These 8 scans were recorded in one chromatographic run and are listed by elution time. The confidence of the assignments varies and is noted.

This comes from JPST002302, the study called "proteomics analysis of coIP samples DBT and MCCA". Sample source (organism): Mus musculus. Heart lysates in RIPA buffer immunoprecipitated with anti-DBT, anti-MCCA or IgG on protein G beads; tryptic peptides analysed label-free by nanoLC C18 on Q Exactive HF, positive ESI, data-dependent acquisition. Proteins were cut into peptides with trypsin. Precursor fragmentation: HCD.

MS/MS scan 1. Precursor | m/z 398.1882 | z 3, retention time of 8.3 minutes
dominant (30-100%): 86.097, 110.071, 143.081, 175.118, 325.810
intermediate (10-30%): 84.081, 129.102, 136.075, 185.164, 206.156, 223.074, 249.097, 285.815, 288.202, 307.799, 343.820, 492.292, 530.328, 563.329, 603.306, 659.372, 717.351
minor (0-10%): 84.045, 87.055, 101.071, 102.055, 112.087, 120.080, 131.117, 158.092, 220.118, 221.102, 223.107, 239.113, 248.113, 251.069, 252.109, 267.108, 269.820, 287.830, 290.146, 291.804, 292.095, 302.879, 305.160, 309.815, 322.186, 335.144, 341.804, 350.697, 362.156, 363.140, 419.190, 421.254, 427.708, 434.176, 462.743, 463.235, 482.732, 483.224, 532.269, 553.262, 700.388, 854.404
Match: SM[Dioxidation]QNHAAVFR, 0.90
Explained peaks:
175.12 y1+
322.19 y2+
421.25 y3+
492.29 y4+
563.33 y5+
700.39 y6+
350.70 y6++
553.26 y9++
251.07 b2+
158.09 y1-NH3+
305.16 y2-NH3+
463.24 y8-NH3++
223.07 a2+
84.05 imm Q-NH3
87.06 imm N
101.07 imm Q
110.07 imm H
112.09 imm R-NH3
120.08 imm F

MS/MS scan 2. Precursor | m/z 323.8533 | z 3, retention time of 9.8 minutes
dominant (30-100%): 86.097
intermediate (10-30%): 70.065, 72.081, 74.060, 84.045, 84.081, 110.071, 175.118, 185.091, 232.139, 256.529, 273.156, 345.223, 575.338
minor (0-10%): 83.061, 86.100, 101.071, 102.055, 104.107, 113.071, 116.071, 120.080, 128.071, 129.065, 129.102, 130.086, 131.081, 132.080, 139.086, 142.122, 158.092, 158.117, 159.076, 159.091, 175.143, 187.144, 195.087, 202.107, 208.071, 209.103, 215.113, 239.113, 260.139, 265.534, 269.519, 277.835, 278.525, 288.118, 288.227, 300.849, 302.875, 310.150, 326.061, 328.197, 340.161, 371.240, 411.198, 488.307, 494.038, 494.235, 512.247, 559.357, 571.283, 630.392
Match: TTHATLLGR, 0.99
Explained peaks:
175.12 y1+
232.14 y2+
345.22 y3+
559.36 y5+
630.39 y6+
340.16 b3+
411.20 b4+
512.25 b5+
158.09 y1-NH3+
215.11 y2-NH3+
328.20 y3-NH3+
185.09 b2-H2O+
494.24 b5-H2O+
74.06 a1+
209.10 internal HA
239.11 internal TH
310.15 internal THA
86.10 imm L/I
110.07 imm H

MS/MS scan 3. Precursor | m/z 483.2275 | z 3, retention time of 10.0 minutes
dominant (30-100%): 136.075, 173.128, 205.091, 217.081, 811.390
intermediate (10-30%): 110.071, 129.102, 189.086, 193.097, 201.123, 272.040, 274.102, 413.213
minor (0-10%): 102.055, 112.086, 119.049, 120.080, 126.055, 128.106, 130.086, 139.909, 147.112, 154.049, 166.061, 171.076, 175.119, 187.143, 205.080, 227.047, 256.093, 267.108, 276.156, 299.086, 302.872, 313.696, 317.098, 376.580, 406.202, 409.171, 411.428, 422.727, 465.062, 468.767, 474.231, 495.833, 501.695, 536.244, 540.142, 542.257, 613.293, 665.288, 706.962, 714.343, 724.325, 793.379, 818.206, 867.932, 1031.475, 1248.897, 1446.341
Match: SLSEGYPTAQ[Deamidated]HEK, 0.99
Explained peaks:
147.11 y1+
276.16 y2+
413.21 y3+
542.26 y4+
613.29 y5+
714.34 y6+
811.39 y7+
406.20 y7++
1031.48 y9+
201.12 b2+
129.10 y1-H2O+
130.09 y1-NH3+
793.38 y7-H2O+
173.13 a2+
189.09 internal SE-CO
217.08 internal SE
256.09 internal SEG-H2O
267.11 internal Q[Deamidated]H
274.10 internal SEG
536.24 internal PTAQ[Deamidated]H
665.29 internal PTAQ[Deamidated]HE
102.06 imm E
110.07 imm H
136.08 imm Y

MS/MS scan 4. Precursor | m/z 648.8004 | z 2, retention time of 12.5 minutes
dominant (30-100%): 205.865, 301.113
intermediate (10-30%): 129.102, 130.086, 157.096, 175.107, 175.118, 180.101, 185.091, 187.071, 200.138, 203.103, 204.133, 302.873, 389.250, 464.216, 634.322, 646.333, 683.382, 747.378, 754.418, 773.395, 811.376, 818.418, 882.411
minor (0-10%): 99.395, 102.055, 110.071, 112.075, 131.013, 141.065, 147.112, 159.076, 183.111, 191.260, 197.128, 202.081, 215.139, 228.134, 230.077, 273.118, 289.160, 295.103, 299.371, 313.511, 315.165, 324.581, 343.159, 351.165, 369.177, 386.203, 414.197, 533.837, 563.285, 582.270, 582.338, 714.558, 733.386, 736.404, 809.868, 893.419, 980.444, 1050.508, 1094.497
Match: TTNSC[Carbamidomethyl]VAVMEGK, 0.99
Explained peaks:
147.11 y1+
204.13 y2+
464.22 y4+
563.29 y5+
634.32 y6+
733.39 y7+
893.42 y8+
980.44 y9+
1094.50 y10+
203.10 b2+
129.10 y1-H2O+
130.09 y1-NH3+
315.17 y3-H2O+
185.09 b2-H2O+
175.11 a2+
102.06 imm E

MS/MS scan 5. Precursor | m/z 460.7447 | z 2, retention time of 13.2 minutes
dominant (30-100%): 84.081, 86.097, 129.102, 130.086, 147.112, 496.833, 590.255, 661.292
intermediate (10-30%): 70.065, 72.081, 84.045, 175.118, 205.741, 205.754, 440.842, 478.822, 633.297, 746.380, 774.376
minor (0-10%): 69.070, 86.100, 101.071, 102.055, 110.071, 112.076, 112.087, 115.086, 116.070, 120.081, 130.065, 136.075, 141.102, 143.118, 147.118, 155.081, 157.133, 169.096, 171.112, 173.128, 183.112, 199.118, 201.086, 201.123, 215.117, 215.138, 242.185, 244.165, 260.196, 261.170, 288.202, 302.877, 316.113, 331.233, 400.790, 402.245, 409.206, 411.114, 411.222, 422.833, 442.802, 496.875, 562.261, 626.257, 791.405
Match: [Acetyl]-RFDEAIK, 0.75
Explained peaks:
147.11 y1+
260.20 y2+
331.23 y3+
199.12 b1+
590.26 b4+
661.29 b5+
774.38 b6+
129.10 y1-H2O+
130.09 y1-NH3+
242.19 y2-H2O+
562.26 a4+
633.30 a5+
746.38 a6+
201.09 internal EA
316.11 internal DEA
84.05 imm E-H2O
84.08 imm K-NH3
86.10 imm L/I
102.06 imm E
112.09 imm R-NH3
120.08 imm F

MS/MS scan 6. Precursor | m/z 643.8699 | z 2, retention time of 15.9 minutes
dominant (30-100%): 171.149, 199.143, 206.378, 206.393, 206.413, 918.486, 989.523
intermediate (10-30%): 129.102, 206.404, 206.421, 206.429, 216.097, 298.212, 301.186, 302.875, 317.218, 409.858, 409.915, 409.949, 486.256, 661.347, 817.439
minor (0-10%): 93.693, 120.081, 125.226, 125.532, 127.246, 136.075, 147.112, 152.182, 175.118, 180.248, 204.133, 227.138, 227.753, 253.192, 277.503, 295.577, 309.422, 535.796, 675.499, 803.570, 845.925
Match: VVVATGVNTEIGK, 0.99
Explained peaks:
147.11 y1+
204.13 y2+
317.22 y3+
661.35 y6+
817.44 y8+
918.49 y9+
989.52 y10+
199.14 b2+
298.21 b3+
129.10 y1-H2O+
486.26 y10-H2O++
535.80 y11-H2O++
171.15 a2+

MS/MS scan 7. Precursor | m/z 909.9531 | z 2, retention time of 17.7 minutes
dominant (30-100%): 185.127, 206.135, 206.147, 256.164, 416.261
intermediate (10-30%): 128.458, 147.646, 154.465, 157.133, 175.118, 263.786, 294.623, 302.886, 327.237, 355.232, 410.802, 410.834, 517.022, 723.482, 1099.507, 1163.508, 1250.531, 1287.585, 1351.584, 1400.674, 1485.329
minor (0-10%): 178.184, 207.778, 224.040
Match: AIAVLTSGGDAQGM[Oxidation]N[Deamidated]AAVR, 0.85; AIAVLTSGGDAQ[Deamidated]GM[Oxidation]NAAVR, 0.05
Same sequence; the site is what is uncertain.
Explained peaks under the best match:
175.12 y1+
416.26 y4+
1163.51 y12+
1250.53 y13+
1351.58 y14+
185.13 b2+
256.16 b3+
355.23 b4+
1099.51 y12-CH4SO+
1287.59 y14-CH4SO+
1400.67 y15-CH4SO+
157.13 a2+
327.24 a4+

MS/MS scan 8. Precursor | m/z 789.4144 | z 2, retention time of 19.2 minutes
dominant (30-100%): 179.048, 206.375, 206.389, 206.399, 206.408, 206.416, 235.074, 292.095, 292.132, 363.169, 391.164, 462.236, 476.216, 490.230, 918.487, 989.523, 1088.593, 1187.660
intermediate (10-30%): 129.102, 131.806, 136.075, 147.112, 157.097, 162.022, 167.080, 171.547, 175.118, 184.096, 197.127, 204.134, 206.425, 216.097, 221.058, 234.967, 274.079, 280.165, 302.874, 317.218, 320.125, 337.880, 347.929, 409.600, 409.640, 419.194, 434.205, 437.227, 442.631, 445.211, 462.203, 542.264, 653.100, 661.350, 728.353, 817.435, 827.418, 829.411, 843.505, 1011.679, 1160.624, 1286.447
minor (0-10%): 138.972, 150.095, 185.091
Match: AM[Dioxidation]GVVVATGVNTEIGK, 0.85
Explained peaks:
147.11 y1+
204.13 y2+
317.22 y3+
661.35 y6+
817.44 y8+
918.49 y9+
989.52 y10+
1088.59 y11+
1187.66 y12+
235.07 b2+
292.10 b3+
391.16 b4+
490.23 b5+
129.10 y1-H2O+
363.17 a4+
462.24 a5+
320.13 internal M[Dioxidation]GV
419.19 internal M[Dioxidation]GVV